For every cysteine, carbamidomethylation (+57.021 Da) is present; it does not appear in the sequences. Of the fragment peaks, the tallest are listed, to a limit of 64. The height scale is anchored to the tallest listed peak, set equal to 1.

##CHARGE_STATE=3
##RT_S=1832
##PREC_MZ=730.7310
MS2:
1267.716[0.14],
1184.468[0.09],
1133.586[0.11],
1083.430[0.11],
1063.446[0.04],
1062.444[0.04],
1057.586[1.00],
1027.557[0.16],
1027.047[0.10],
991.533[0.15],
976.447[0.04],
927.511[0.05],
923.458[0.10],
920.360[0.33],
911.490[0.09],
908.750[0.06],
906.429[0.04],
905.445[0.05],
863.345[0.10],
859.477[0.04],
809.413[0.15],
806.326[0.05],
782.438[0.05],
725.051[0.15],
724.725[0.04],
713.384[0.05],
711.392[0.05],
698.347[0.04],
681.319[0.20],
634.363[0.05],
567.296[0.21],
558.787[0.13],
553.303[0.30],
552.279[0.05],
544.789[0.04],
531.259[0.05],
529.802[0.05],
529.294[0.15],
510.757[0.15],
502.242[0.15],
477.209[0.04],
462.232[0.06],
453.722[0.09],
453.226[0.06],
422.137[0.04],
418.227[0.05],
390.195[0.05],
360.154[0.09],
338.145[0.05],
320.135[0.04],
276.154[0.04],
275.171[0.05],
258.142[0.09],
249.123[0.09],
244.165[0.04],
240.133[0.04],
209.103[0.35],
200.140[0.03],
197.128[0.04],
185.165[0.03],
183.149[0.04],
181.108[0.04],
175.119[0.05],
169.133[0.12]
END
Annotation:
276.154: y2
418.227: y4
859.477: y8
1057.586: y10
529.294: y10(2+)
1267.716: y12
634.363: y12(2+)
991.533: y18(2+)
1027.047: y19(2+)
209.103: b2
338.145: b3
552.279: b5
681.319: b6
809.413: b7
923.458: b8
462.232: b8(2+)
510.757: b9(2+)
1133.586: b10
567.296: b10(2+)
258.142: y2-18
713.384: y7-18
320.135: b3-18
905.445: b8-18
906.429: b8-17
453.226: b8-18(2+)
453.722: b8-17(2+)
502.242: b9-17(2+)
558.787: b10-17(2+)
181.108: a2
724.725: parent-18(3+)
725.051: parent-17(3+)
1027.557: y19(2+) 13C
Suggested sequence: HAETLEKNPLPTKEAIAAEK
Confidence in the match: almost certain
Monoisotopic mass: 2189.1692 Da
Mass error: +0.9 ppm
Intensity explained: 64%
Bond coverage: 12 of 19
From protein: Thymosin beta (100113623, A0A7M7G5R1)
Protein positions: 109-128
Observed mass: 2189.171 Da

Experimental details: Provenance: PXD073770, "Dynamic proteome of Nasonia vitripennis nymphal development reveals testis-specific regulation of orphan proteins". Sampled organism(s): Nasonia vitripennis. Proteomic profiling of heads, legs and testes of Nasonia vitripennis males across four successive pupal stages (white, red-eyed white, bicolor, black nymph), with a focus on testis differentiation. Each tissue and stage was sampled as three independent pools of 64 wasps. The proteins underwent trypsin digestion. The instrument used was Q Exactive HF.